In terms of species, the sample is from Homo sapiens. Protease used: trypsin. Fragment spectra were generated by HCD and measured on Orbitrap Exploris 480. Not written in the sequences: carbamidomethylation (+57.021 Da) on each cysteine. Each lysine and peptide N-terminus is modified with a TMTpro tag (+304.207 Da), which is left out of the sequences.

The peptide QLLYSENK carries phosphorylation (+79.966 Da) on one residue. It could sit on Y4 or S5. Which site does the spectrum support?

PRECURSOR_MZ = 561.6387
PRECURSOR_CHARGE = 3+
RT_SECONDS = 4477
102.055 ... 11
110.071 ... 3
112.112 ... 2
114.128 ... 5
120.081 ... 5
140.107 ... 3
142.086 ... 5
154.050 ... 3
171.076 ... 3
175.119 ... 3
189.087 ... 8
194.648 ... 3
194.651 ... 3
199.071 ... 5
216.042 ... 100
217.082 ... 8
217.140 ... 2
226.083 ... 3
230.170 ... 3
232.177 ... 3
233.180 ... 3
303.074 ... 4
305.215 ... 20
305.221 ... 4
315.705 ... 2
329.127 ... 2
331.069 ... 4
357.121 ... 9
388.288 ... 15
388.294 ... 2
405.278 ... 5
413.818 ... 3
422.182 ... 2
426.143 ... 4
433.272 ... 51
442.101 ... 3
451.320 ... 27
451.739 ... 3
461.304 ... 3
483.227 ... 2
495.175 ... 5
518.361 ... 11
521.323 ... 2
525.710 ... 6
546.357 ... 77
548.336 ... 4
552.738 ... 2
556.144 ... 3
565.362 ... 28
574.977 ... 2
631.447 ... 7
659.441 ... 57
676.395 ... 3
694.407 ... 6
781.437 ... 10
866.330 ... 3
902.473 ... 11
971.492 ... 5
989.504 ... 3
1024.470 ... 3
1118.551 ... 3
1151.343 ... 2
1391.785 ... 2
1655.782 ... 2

It sits on Y4: QLLY[Phospho]SENK. Compatible with y4 at 781.437 and b4 at 902.473: Y4. Not compatible: S5.

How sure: secure
Labelled peaks: Imm-E (102.055); int. SE-CO (189.087); int. SE-H2O (199.071); Imm-Y(ph) (216.042); int. SE (217.082); int. Y[Phospho]S-CO (303.074); whole tag (305.215); int. LY[Phospho]-CO (329.127); int. Y[Phospho]S (331.069); int. LY[Phospho] (357.121); a1 (405.278); b1 (433.272); y1 (451.320); a2 (518.361); b2 (546.357); y2-NH3 (548.336); y2 (565.362); a3 (631.447); b3 (659.441); y3-H2O (676.395); y3 (694.407); y4 (781.437); b4 (902.473); b5-H2O (971.492); b5 (989.504); y5 (1024.470); b6 (1118.551)